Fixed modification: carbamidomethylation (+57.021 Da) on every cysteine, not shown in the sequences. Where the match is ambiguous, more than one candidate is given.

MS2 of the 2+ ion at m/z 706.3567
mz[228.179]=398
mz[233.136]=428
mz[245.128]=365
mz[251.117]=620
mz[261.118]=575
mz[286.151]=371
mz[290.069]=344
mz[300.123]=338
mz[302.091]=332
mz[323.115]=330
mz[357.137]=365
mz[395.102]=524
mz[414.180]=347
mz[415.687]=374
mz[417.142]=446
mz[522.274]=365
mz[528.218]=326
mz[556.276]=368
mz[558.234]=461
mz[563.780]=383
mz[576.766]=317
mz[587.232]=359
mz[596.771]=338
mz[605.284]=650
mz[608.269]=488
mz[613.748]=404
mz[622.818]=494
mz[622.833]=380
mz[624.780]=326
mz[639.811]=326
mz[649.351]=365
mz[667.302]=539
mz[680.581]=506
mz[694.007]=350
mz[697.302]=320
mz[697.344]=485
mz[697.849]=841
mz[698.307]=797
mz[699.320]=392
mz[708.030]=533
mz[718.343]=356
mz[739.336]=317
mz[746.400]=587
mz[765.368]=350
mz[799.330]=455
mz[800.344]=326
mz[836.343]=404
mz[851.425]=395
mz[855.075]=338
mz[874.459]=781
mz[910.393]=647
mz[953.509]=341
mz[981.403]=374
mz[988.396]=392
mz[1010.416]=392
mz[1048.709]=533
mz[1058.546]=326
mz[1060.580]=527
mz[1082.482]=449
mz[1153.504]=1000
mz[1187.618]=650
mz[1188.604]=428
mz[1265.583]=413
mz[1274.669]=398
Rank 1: HSEALEALEN(deam)GIK
Probability correct: 0.50
Runners-up: another sequence or form, probability 0.50
Precursor neutral mass: 1410.699 Da
Fragment matches: 697.85 [precursor-NH3^2], 874.46 [y8], 1187.62 [y11], 667.30 [b6], 697.34 [precursor-H2O^2], 1265.58 [b12], 1274.67 [y12], 851.43 [b8], 624.78 [b12-NH3^2], 576.77 [b11^2]

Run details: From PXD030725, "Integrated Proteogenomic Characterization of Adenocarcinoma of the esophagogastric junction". Derived from Homo sapiens. Conditions of this sample: material: esophagogastric junction tissue. Enzyme: trypsin. Measurements were performed with autoflex as the instrument.